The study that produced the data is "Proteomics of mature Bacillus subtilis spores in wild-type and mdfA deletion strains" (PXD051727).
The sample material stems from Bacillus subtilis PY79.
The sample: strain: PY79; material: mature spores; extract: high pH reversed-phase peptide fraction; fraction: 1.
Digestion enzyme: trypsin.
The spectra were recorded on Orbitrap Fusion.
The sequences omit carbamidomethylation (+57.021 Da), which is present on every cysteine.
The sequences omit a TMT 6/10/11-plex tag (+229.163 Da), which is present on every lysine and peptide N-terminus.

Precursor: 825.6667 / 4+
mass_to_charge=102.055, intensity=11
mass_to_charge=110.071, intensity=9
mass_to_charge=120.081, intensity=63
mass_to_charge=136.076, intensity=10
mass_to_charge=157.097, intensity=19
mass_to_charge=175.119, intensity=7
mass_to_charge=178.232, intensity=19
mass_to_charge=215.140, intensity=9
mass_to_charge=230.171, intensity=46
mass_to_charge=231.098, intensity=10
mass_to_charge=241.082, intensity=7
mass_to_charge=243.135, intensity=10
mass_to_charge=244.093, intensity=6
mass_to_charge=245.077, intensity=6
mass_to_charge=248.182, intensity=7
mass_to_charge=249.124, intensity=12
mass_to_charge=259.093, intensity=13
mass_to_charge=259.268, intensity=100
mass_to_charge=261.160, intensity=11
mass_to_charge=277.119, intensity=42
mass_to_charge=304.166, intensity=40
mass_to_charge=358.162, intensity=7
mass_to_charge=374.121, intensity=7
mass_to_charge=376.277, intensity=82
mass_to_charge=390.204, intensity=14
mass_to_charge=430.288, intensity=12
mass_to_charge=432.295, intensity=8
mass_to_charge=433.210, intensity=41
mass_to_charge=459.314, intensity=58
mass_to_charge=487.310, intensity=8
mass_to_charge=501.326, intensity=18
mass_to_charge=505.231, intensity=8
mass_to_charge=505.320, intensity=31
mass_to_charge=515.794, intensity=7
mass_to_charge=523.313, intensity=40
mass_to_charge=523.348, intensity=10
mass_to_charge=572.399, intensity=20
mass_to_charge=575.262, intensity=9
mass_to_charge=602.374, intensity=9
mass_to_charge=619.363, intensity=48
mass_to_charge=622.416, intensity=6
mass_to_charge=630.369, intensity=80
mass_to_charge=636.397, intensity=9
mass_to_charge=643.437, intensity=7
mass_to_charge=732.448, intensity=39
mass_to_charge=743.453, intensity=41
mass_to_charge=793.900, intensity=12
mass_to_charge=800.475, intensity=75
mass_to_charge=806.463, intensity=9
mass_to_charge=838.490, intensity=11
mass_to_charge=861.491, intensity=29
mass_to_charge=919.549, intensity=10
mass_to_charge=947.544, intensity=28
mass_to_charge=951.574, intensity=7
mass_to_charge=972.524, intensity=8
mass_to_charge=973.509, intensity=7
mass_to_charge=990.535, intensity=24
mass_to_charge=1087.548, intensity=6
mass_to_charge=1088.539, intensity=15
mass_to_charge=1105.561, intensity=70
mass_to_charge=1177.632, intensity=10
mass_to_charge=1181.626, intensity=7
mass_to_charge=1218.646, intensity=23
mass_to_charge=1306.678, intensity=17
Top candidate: SLAEIGFTEEIEETGHTFEENAIM[Oxidation]K (good)
Elemental formula: C139[13C]8H229N31[15N]2O50S
Calculated monoisotopic mass: 3298.6321 Da
Mass error: +1.7 ppm
Source protein: dITP/XTP pyrophosphatase (ysnA, P94558)
Position in protein: 33-57
Organism: Bacillus subtilis
Observed mass: 3298.638 Da
Order not shown by the fragments: S1-L2, T8-E9, I11-A22
Peak annotations:
102.055  E immonium
110.071  H immonium
120.081  F immonium
230.171  cleaved tag
376.277  y1
430.288  b2
459.314  y2-CH4SO
501.326  b3
523.313  y2
572.399  y3-CH4SO
602.374  a4
630.369  b4
636.397  y3
643.437  y4-CH4SO
743.453  b5
800.475  b6
919.549  a7
947.544  b7
1177.632  b9
1306.678  b10